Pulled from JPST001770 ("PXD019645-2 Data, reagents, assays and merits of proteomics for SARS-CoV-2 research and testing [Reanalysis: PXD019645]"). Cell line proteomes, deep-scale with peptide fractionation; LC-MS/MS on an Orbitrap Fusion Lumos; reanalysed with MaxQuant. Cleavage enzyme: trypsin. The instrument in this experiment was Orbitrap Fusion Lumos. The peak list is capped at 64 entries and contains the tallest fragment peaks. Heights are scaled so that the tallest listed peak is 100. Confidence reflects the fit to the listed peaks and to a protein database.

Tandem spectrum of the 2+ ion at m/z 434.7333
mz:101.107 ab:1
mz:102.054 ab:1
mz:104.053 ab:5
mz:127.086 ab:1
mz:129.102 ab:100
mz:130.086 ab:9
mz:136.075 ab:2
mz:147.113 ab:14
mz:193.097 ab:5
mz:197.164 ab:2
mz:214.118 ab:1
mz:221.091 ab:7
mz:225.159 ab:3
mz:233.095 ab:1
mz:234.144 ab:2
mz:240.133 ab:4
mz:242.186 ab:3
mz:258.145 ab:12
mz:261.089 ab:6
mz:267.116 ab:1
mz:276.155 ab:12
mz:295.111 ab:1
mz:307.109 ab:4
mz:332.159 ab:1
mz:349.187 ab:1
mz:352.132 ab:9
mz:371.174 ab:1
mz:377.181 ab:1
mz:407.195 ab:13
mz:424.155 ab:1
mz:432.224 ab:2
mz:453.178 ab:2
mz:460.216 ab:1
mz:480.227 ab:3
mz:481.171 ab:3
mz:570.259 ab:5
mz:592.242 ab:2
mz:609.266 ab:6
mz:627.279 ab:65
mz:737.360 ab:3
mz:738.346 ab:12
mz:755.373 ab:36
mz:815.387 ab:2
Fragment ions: 147.113 (y1); 276.155 (y2); 407.195 (y3); 570.259 (y4); 627.279 (y5); 755.373 (y6); 242.186 (b2); 129.102 (y1-H2O); 130.086 (y1-NH3); 258.145 (y2-H2O); 609.266 (y5-H2O); 737.360 (y6-H2O); 738.346 (y6-NH3); 225.159 (b2-NH3); 193.097 (internal GY-CO); 221.091 (internal GY); 233.095 (internal ME-CO); 261.089 (internal ME); 267.116 (internal YM-CO); 295.111 (internal YM); 349.187 (internal KGY); 352.132 (internal GYM); 424.155 (internal YME); 480.227 (internal KGYM); 481.171 (internal GYME); 101.107 (imm(K)); 102.054 (imm(E)); 104.053 (imm(M)); 136.075 (imm(Y))
Likeliest peptide: LKGYMEK
Probability correct: 99%
Modified residues: none
Mass error: -0.4 ppm
Intensity explained: 93%
Backbone bonds with an ion: 6 of 6